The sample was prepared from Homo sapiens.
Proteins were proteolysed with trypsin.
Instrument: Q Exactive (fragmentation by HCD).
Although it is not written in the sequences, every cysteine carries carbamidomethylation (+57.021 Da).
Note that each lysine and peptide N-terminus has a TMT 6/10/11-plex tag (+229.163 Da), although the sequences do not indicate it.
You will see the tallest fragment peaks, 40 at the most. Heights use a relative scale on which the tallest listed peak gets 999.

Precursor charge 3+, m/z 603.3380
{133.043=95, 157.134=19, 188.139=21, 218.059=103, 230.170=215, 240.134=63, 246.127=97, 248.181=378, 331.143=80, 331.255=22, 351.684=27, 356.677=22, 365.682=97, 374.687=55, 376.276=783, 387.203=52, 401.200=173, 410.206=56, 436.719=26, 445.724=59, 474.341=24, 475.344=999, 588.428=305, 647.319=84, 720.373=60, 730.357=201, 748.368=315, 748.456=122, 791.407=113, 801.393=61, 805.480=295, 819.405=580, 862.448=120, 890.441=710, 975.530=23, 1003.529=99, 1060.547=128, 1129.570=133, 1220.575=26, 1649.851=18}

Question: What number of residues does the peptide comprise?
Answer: Peptide length = 11 residues.

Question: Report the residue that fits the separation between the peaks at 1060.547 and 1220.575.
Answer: It works out to 160.028, which fits cysteine (C) with carbamidomethylation (residue mass 160.031).

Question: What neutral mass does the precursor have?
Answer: M = (m/z − 1.00728) × 3 = 1806.992 Da.

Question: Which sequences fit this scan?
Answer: EHVDRHGCIVK
Match confidence: 98%
Lower-ranked matches: none

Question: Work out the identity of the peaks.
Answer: 133.043 (immonium C(cam)), 218.059 (int GC), 230.170 (intact tag), 331.143 (int GCI), 376.276 (y1), 475.344 (y2), 588.428 (y3), 748.456 (y4), 805.480 (y5), 975.530 (a6), 1003.529 (b6), 1060.547 (b7), 1220.575 (b8)

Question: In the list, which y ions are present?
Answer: y1, y2, y3, y4 and y5.

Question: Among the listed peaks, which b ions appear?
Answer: b6, b7 and b8.

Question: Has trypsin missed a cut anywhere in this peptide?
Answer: The peptide has 1, after R5.